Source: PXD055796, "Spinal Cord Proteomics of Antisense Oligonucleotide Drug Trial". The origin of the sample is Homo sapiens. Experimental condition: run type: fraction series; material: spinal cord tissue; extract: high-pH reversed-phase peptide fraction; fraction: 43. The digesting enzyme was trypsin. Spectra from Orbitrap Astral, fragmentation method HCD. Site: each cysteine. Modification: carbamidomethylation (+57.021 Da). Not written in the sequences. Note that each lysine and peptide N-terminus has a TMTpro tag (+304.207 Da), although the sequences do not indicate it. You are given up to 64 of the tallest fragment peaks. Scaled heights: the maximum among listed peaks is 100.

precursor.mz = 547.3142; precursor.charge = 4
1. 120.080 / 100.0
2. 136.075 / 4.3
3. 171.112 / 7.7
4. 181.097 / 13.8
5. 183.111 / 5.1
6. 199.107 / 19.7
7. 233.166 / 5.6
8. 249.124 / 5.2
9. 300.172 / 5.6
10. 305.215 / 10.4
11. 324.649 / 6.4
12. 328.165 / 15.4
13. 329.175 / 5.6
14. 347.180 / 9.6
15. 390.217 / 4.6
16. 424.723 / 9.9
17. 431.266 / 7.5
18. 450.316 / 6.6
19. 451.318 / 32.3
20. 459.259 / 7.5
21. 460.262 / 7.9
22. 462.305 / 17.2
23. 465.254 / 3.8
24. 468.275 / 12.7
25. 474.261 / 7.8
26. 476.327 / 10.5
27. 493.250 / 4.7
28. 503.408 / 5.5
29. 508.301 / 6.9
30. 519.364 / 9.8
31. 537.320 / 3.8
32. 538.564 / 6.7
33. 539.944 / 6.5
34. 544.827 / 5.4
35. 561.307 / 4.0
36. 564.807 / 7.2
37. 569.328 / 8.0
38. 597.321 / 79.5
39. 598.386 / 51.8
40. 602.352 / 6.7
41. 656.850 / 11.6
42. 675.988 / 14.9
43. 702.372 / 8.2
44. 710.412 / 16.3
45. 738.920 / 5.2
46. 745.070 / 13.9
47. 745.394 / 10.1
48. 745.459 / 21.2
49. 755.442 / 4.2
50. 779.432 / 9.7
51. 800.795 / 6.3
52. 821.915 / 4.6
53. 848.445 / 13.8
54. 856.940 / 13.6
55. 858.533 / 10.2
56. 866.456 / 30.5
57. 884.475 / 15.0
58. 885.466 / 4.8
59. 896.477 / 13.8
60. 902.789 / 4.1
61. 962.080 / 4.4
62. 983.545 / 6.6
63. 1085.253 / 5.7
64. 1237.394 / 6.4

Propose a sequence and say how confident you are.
{"YEISSVPTFLFFK": "99%"}

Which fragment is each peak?
y1 +K: 451.318
y2 +F: 598.386
y3 +F: 745.459
y4 +L: 858.533
y7++ +PTF: 602.352
y10++ +SSV: 738.920
b1 +Y: 468.275
b2 +E: 597.321
b3 +I: 710.412
b5 +SS: 884.475
b6 +V: 983.545
y6-H2O++: 544.827
b4-H2O: 779.432
b5-H2O: 866.456
a2: 569.328
int. PT-CO: 171.112
int. PT-H2O: 181.097
int. PT: 199.107
int. TF: 249.124
int. PTFL: 459.259
immonium F: 120.080
immonium Y: 136.075
whole tag: 305.215

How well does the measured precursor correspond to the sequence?
A theoretical m/z of 547.3153 puts the error at -2.0 ppm.

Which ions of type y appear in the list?
y1, y2, y3, y4, y7 and y10.

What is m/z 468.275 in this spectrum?
m/z 468.275: b1, the first residue (Y), charge 1+.

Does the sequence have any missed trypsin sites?
Missed sites: 0.